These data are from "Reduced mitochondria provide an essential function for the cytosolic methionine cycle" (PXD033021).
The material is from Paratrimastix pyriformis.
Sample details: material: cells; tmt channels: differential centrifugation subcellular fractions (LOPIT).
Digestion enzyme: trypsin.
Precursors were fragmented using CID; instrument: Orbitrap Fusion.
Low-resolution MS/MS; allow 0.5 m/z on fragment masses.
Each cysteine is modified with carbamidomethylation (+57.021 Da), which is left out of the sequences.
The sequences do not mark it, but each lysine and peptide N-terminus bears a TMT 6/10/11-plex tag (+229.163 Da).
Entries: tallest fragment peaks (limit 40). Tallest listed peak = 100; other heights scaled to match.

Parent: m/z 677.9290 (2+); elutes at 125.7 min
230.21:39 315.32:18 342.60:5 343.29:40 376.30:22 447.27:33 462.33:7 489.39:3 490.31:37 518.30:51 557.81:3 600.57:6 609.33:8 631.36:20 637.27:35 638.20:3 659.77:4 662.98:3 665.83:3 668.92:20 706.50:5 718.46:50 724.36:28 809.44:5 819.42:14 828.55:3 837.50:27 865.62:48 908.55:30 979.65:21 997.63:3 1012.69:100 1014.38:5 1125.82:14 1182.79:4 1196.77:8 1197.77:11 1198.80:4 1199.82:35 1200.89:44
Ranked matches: {"IFFSIAAK": 0.99}
Monoisotopic mass: 1353.8426 Da | Error: +0.6 ppm | Intensity explained: 76% | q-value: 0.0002 | Protein: HEAT repeat-containing protein 1 (PAPYR_595, A0ABQ8UVW5) | Species: Paratrimastix pyriformis | Order not fixed by the main ion series: none
Identified fragments: 376.30 y1+; 447.27 y2+; 518.30 y3+; 631.36 y4+; 718.46 y5+; 865.62 y6+; 1012.69 y7+; 343.29 b1+; 490.31 b2+; 637.27 b3+; 724.36 b4+; 837.50 b5+; 908.55 b6+; 979.65 b7+; 706.50 b4-H2O+; 819.42 b5-H2O+; 315.32 a1+; 462.33 a2+; 609.33 a3+; 809.44 a5+; 668.92 precursor-H2O++; 638.20 b3+ iso1